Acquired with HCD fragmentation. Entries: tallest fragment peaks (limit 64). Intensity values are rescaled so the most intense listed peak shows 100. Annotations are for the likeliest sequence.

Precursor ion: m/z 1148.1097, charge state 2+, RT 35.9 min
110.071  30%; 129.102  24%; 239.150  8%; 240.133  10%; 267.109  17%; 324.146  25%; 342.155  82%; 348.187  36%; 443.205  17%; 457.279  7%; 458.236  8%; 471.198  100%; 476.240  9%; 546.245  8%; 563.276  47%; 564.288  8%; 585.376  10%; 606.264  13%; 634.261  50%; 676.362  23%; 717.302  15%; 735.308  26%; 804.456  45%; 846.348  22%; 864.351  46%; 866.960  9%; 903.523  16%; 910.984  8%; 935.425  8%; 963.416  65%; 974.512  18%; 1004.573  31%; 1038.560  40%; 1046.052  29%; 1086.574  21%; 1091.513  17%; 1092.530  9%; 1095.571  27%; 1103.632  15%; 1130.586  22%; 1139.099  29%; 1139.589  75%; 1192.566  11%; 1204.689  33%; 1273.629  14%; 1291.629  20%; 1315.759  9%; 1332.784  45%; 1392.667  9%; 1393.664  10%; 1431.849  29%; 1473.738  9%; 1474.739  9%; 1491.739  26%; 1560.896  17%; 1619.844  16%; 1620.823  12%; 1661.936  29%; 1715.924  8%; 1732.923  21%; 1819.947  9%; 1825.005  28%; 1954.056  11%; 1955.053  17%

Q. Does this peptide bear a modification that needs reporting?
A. No modification to report.

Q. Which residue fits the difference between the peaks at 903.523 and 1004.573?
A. Difference 101.050, in line with threonine (T) (residue mass 101.048).

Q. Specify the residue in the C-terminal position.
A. S, that is, serine.

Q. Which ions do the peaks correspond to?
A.
- y3, 348.187
- y4, 476.240
- y5, 563.276
- y6, 676.362
- y7, 804.456
- y8, 903.523
- y9, 1004.573
- y10, 1103.632
- y11, 1204.689
- y12, 1332.784
- y13, 1431.849
- y14, 1560.896
- y15, 1661.936
- y16, 1825.005
- y17, 1954.056
- y18^2+, 1046.052
- b3, 342.155
- b4, 471.198
- b5, 634.261
- b6, 735.308
- b7, 864.351
- b8, 963.416
- b9, 1091.513
- b10, 1192.566
- b11, 1291.629
- b12, 1392.667
- b13, 1491.739
- b14, 1619.844
- b15, 1732.923
- b15^2+, 866.960
- b16, 1819.947
- b17^2+, 974.512
- b18^2+, 1038.560
- b19^2+, 1095.571
- y4-H2O, 458.236
- y5-NH3, 546.245
- y12-NH3, 1315.759
- b3-H2O, 324.146
- b6-H2O, 717.302
- b7-H2O, 846.348
- b11-H2O, 1273.629
- b13-H2O, 1473.738
- b19-H2O^2+, 1086.574
- a4, 443.205
- a5, 606.264
- a8, 935.425
- precursor-H2O^2+, 1139.099
- precursor-NH3^2+, 1139.589
- internal HE, 267.109
- internal KISQ, 457.279
- immonium H, 110.071
- b12 isotope, 1393.664
- b13-H2O isotope, 1474.739
- y17 isotope, 1955.053

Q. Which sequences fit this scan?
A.
* GFHEYTEVKTVTVKISQKNS (prob. 90%)